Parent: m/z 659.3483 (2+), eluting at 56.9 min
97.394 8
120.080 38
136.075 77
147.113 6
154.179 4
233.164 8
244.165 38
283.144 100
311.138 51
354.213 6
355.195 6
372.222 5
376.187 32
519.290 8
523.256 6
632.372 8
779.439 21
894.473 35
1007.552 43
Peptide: YFIDFIFQPK - 99%
Molecular formula: C68H92N12O15 | Matched intensity: 96% | Backbone bonds with an ion: 8 of 9 | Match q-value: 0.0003 | Order taken from the database: Y1-F2
What each peak is:
283.144: a2
136.075: immonium Y
311.138: b2
1007.552: y8
244.165: y2
120.080: immonium F
894.473: y7
376.187: FID internal
779.439: y6
632.372: y5
519.290: y4
147.113: y1
355.195: y3-NH3
523.256: FIDF internal
354.213: y3-H2O
372.222: y3

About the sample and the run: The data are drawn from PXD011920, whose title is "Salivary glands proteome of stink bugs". Protein cleavage by trypsin. Spectra were acquired on Q Exactive Plus.